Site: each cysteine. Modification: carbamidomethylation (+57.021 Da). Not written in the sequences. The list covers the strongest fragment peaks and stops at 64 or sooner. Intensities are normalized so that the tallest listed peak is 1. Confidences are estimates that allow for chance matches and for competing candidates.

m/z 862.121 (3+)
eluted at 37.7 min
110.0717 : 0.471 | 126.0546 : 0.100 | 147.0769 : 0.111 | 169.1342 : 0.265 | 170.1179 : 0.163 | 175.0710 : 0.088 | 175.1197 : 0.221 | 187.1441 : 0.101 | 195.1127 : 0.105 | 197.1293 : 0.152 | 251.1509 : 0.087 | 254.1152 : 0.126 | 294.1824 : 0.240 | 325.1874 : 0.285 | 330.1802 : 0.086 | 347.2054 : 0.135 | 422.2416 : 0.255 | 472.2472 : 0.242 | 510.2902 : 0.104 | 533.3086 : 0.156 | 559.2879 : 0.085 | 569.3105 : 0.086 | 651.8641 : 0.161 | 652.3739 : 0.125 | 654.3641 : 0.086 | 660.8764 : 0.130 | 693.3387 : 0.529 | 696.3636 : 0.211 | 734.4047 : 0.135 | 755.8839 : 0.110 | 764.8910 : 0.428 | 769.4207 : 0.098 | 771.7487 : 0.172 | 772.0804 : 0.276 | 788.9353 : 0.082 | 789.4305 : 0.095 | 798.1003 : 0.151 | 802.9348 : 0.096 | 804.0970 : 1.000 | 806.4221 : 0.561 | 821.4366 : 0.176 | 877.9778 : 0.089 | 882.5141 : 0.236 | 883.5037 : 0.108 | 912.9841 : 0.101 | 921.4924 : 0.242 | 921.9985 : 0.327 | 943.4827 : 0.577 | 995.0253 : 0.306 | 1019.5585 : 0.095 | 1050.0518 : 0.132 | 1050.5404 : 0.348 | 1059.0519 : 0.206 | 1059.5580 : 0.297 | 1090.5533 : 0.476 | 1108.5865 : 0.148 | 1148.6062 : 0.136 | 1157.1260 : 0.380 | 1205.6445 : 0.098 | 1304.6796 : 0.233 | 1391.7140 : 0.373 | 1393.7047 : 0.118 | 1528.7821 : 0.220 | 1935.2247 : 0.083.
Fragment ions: {"imm H": 110.07, "a2": 147.08, "int. PV-CO": 169.13, "b2": 175.07, "y1": 175.12, "int. PP": 195.11, "int. PV": 197.13, "int. LH": 251.15, "b3-H2O": 254.12, "int. PPV": 294.18, "int. PVQ": 325.19, "y3-NH3": 330.18, "y3": 347.21, "int. PPVQ": 422.24, "y8²⁺": 472.25, "y5": 533.31, "int. PVQFS": 559.29, "int. PPVQF": 569.31, "y6": 693.34, "y11²⁺": 696.36, "y12-H2O²⁺": 755.88, "y12²⁺": 764.89, "y19³⁺": 771.75, "y19³⁺ iso1": 772.08, "y20³⁺": 804.10, "y7": 806.42, "b14²⁺": 821.44, "y14²⁺": 877.98, "y15-NH3²⁺": 912.98, "y15²⁺": 921.49, "y15²⁺ iso1": 922.00, "b9": 943.48, "y16²⁺": 995.03, "y17-H2O²⁺": 1050.05, "y17-NH3²⁺": 1050.54, "y17²⁺": 1059.05, "y17²⁺ iso1": 1059.56, "y9": 1090.55, "y18²⁺": 1108.59, "y19-NH3²⁺": 1148.61, "y19²⁺": 1157.13, "y20²⁺": 1205.64, "y10": 1304.68, "y11": 1391.71, "y12": 1528.78}
Top candidate: SSPPVQFSLLHSK(+86.04)FHLCSVATR (very likely)
PTMs: hydroxyisobutyrylation on K13; Elemental formula: C116H182N32O33S; Monoisotopic mass: 2583.3268 Da; Intensity explained: 83%; Bond coverage: 18 of 21; Protein match: AP-2 complex subunit alpha-1 (Ap2a1, P17426); Organism: Mus musculus; Residues whose order the peaks leave open: S18-V19, A20-T21

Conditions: Species of origin: Mus musculus. Digestion enzyme: trypsin. Mass spectrometer: Q Exactive Plus. Fragmentation method: HCD.